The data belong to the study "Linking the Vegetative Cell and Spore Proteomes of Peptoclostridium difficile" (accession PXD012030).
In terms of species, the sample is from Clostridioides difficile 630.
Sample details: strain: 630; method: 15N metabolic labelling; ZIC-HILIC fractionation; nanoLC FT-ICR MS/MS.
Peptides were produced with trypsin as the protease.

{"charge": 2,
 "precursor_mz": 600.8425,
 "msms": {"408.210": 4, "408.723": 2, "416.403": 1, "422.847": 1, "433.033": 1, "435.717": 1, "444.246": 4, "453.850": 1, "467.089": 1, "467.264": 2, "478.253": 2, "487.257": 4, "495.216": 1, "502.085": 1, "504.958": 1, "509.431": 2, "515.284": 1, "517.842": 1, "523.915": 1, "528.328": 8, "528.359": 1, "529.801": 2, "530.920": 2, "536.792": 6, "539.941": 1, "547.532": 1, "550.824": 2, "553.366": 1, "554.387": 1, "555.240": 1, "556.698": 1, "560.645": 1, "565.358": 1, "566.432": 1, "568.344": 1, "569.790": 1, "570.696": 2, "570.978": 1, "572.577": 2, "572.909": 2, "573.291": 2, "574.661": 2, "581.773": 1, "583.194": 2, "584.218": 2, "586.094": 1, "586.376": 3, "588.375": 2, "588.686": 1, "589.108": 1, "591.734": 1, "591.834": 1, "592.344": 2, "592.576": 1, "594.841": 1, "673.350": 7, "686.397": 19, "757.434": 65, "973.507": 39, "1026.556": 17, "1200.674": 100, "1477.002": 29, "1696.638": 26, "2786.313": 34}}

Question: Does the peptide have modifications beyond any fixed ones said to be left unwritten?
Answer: No.

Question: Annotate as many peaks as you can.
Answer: {"b4": 444.246, "y9-18^2": 478.253, "y9^2": 487.257, "b5": 515.284, "y4": 528.328, "y10^2": 536.792, "parent-18^2": 591.834, "b7": 673.350, "y6": 686.397, "y7": 757.434, "y9": 973.507, "b10": 1026.556, "parent": 1200.674}

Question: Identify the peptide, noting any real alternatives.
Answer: KVTDASAPQKR
Confidence: 0.99

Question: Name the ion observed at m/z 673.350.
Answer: The ion b7 gives the peak at m/z 673.350; it corresponds to the first 7 residues (KVTDASA), charge 1+.

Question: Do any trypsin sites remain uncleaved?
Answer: Yes, 2: after K1 and K10.

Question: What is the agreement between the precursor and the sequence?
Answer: Calculated m/z: 600.8384; error: +6.8 ppm.

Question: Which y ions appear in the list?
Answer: y4, y6, y7, y9 and y10.